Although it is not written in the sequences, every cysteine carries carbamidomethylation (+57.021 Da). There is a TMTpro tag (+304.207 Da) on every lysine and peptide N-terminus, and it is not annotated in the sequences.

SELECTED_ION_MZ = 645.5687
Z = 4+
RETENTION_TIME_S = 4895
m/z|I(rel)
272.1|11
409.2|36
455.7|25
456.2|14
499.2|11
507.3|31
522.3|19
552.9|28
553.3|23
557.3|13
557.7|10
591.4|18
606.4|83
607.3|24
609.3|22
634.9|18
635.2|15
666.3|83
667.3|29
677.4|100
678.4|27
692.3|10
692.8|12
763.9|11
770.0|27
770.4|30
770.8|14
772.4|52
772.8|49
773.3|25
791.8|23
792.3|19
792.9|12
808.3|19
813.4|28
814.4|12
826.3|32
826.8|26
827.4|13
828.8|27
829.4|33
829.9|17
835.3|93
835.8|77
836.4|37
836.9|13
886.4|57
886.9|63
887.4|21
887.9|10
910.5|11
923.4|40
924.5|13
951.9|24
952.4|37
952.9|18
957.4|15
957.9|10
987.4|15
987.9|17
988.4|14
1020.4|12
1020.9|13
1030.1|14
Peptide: MAVAMDLCDRDSPFGSIHPR
Confidence: confident
Calculated mass: 2578.2415 Da
Mass error: +1.6 ppm
Cleavages seen: 16 of 19
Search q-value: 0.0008
Precursor neutral mass: 2578.246 Da
Termini: one end was not made by the enzyme
Order taken from the database: M1-A2, D9-R10, P19-R20
Peak assignments: 677.4 -> b4; 835.3 -> b12²⁺; 606.4 -> b3; 666.3 -> y6; 886.9 -> y15²⁺; 772.4 -> y13²⁺; 923.4 -> b6; 952.4 -> y16²⁺; 409.2 -> y3; 829.4 -> y14²⁺; 507.3 -> b2; 667.3 -> y6 M+1; 813.4 -> y7; 678.4 -> b4 M+1; 607.3 -> b3 M+1; 791.8 -> b11²⁺; 609.3 -> y5; 522.3 -> y4; 808.3 -> b5; 635.2 -> y16³⁺ or y11²⁺; 957.4 -> b14²⁺; 987.4 -> y17²⁺; 557.3 -> y10²⁺; 924.5 -> b6 M+1; 814.4 -> y7 M+1; 499.2 -> y9²⁺; 910.5 -> y8; 272.1 -> y2; 692.3 -> y12²⁺

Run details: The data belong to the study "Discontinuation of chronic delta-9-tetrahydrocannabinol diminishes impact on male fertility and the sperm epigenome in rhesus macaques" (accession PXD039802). Sample source (organism): Macaca mulatta. Conditions of this sample: run type: fraction series; material: seminal fluid; mixed conditions: pre-THC, moderate THC, heavy THC and post-discontinuation samples plus pooled reference. The digesting enzyme was trypsin. The mass spectrometer was Orbitrap Fusion. Fragment masses are of low resolution, good to about 0.5 m/z.